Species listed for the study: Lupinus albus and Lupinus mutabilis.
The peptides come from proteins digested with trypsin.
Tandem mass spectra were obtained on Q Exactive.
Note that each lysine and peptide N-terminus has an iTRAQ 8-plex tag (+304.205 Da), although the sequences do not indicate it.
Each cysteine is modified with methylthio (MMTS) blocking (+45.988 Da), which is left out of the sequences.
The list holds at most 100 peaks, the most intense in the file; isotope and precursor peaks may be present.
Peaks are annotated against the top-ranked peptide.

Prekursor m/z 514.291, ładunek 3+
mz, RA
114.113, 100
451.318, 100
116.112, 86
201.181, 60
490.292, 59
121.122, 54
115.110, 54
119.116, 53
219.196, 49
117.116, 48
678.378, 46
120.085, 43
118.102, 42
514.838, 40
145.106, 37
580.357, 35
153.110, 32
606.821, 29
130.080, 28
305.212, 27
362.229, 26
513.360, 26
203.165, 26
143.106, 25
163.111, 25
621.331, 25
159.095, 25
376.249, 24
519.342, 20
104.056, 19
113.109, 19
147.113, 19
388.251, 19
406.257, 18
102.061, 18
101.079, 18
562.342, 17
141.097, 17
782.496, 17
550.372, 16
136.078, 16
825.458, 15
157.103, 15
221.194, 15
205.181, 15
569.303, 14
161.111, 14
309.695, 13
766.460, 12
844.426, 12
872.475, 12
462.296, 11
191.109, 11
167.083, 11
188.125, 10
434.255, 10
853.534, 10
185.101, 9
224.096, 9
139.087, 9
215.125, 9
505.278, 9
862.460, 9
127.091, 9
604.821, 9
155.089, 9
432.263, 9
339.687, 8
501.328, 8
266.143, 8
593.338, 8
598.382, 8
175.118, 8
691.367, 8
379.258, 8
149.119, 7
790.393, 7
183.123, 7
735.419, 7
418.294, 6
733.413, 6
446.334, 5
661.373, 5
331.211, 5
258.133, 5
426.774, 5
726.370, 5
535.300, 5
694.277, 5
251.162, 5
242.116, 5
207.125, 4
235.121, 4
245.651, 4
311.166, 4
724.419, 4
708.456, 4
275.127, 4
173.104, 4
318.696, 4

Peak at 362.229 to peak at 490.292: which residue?
The gap equals 128.063 and corresponds to glutamine (Q), which has a residue mass of 128.059.

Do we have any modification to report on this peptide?
None to report.

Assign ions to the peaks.
451.32	y1 +K
580.36	y2 +E
766.46	y4 +SV
432.26	y5++ +P
362.23	b1 +G
490.29	b2 +Q
621.33	b3 +M
562.34	y2-H2O
331.21	y3-H2O++
844.43	b6-H2O
462.30	a2
593.34	a3
305.21	tag ion
113.11	reporter
114.11	reporter
115.11	reporter
116.11	reporter
117.12	reporter
118.10	reporter
119.12	reporter
121.12	reporter

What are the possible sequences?
GQMGPSVEK
Assignment confidence: 99%

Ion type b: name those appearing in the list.
b1, b2 and b3.

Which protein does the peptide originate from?
Putative thioredoxin-like ferredoxin (Lalb_Chr14g0362831, A0A6A4P0Y0, Lupinus albus), residues 290 to 298.

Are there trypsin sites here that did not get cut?
None.

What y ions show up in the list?
y1, y2, y4 and y5.